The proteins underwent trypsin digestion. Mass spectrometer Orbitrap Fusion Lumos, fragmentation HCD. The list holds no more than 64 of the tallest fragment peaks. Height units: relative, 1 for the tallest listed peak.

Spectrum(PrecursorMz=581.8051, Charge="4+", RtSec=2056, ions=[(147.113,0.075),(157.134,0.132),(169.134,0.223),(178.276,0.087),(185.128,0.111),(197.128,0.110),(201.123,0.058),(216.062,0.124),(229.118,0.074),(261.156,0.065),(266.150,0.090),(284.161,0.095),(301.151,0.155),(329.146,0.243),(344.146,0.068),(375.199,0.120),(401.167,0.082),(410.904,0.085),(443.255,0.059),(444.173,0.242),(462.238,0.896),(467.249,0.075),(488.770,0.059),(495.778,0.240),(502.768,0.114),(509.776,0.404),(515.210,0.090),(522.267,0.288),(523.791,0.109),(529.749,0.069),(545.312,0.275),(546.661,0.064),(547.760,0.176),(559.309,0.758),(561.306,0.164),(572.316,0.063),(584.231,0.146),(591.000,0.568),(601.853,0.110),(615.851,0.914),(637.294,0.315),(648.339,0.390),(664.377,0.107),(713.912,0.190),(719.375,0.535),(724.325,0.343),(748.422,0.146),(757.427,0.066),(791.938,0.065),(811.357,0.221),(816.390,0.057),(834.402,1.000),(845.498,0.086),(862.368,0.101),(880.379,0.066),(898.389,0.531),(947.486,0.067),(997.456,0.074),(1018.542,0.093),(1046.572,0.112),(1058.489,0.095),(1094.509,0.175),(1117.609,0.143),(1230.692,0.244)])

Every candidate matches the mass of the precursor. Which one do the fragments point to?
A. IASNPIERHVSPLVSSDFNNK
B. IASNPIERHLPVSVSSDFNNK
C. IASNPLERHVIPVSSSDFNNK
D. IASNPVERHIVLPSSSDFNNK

Select C (IASNPLERHVIPVSSSDFNNK). How many b and y ions does each candidate match? 13 for A, 14 for B, 23 for C and 14 for D.

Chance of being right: 0.99
Peak annotations:
mz,ion
615.851,b11++
559.309,b10++
898.389,y8
509.776,b9++
724.325,y6
637.294,y5
522.267,y4
1230.692,b11
169.134,internal PV-CO
811.357,y7
713.912,b13++
547.760,y10++
1094.509,y10
748.422,b14-H2O++
1117.609,b10
157.134,a2
375.199,y3
185.128,b2
197.128,internal PV
664.377,b12++
284.161,internal PVS
1018.542,b9
266.150,internal PVS-H2O
410.904,b11+++
147.113,y1
997.456,y9
880.379,y8-H2O
757.427,b14++
791.938,b15-H2O++
261.156,y2
443.255,b12+++